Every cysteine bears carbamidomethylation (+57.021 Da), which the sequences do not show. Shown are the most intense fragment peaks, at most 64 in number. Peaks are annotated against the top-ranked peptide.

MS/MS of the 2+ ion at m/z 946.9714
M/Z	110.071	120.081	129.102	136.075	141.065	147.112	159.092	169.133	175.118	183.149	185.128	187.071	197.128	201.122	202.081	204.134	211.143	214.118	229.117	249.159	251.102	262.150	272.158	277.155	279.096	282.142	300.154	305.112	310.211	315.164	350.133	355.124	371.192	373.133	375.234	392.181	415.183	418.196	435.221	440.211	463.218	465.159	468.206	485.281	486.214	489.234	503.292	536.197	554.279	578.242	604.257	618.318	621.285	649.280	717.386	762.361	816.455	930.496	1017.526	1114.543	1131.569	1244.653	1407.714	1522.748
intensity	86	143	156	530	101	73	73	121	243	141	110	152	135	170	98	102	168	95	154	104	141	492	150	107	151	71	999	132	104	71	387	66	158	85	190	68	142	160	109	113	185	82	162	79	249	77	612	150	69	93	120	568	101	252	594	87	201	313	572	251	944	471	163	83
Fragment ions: y1 +R 175.118; y2 +S 262.150; y3 +I 375.234; y4 +Q 503.292; y5 +D 618.318; y6 +V 717.386; y7 +V 816.455; y8 +N 930.496; y9 +S 1017.526; y10 +N 1131.569; y11 +L 1244.653; y12 +Y 1407.714; y13 +D 1522.748; b2 +AD 187.071; b3 +I 300.154; b4 +A 371.192; b5 +D 486.214; b6 +Y 649.280; b7 +L 762.361; y4-H2O 485.281; y10-NH3 1114.543; b3-H2O 282.142; b5-H2O 468.206; a3 272.158; a6 621.285; int IA 185.128; int IS 201.122; int NS 202.081; int NV 214.118; int DI 229.117; int YL-CO 249.159; int DY-CO 251.102; int YL 277.155; int DY 279.096; int LNS 315.164; int ADY 350.133; int DYL 392.181; int DIAD 415.183; int IADY 463.218; Y immonium 136.075
Putative IDs:
- ADIADYLNSNVVDQISR - 0.50
- ADIADYLNSNVVDQLSR - 0.50
I/L variants: identical fragment masses.
Neutral mass: 1891.928 Da

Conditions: Digestion: trypsin. The instrument in this experiment was Q Exactive. Where isotope peaks gave a fragment's charge, it was converted to its singly charged m/z.